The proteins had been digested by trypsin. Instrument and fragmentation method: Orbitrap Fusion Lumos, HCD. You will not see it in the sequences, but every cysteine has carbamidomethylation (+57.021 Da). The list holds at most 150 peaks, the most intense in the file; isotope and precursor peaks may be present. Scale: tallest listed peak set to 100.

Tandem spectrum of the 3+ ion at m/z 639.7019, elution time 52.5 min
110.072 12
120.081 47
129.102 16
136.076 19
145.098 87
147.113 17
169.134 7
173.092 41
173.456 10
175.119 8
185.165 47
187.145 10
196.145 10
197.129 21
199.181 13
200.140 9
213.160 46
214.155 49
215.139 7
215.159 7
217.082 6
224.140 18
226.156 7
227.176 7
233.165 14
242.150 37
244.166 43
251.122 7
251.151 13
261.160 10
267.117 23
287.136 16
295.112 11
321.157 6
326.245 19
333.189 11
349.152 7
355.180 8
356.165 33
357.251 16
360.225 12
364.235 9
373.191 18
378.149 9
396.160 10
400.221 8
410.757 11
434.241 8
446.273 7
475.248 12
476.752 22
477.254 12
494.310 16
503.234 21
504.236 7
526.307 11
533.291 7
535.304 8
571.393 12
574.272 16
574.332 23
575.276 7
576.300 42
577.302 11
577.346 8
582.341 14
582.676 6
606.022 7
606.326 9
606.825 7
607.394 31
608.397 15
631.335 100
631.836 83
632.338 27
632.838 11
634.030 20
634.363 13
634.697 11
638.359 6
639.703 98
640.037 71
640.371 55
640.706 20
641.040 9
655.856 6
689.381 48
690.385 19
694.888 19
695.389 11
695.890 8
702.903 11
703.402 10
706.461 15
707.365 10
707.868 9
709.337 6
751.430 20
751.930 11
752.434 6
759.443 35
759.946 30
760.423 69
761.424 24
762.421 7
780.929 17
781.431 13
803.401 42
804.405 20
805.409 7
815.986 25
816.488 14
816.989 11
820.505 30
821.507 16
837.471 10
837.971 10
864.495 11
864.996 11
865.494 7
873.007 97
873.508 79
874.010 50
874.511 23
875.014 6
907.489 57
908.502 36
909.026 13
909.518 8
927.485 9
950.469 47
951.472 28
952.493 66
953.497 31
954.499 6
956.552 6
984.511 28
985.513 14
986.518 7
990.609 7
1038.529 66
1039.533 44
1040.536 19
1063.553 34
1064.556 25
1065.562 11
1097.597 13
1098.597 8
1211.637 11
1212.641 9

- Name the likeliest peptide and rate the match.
  TANLLREEGLNVIHLPK (prob. 99%)

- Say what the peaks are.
  Imm-H = 110.072; y1-H2O = 129.102; a2 = 145.098; y1 = 147.113; b2 = 173.092; y2-H2O = 226.156; y2 = 244.166; b3 = 287.136; y3 = 357.251; int IHL = 364.235; b4 = 400.221; y7^2 = 410.757; y4 = 494.310; y15^3 = 582.341; y15^3 M+1 = 582.676; y16^3 = 606.022; b11^2 = 606.326; b11^2 M+1 = 606.825; y5 = 607.394; y5 M+1 = 608.397; precursor-NH3^3 = 634.030; precursor-NH3^3 M+1 = 634.363; precursor-NH3^3 M+2 = 634.697; precursor^3 = 639.703; precursor^3 M+1 = 640.037; precursor^3 M+2 = 640.371; precursor^3 M+3 = 640.706; b12^2 = 655.856; y12^2 = 702.903; y12^2 M+1 = 703.402; y6 = 706.461; y13^2 = 759.443; y13^2 M+1 = 759.946; b14^2 = 780.929; b14^2 M+1 = 781.431; y14^2 = 815.986; y14^2 M+1 = 816.488; y14^2 M+2 = 816.989; y7 = 820.505; y7 M+1 = 821.507; b15^2 = 837.471; b15^2 M+1 = 837.971; y15-NH3^2 = 864.495; y15-NH3^2 M+1 = 864.996; y15-NH3^2 M+2 = 865.494; y15^2 = 873.007; y15^2 M+1 = 873.508; y15^2 M+2 = 874.010; y15^2 M+3 = 874.511; b8 = 927.485; b9 = 984.511; b9 M+1 = 985.513; b9 M+2 = 986.518; y9 = 990.609; b10 = 1097.597; b10 M+1 = 1098.597; b11 = 1211.637; b11 M+1 = 1212.641
Likely interfering peptide: VLLFNDGAITGR [z=2] - y1 = 175.119; b2 = 213.160; b3 = 326.245; y3 = 333.189; y4 = 446.273; y6 = 574.332; y8 = 803.401; y9 = 950.469; y10 = 1063.553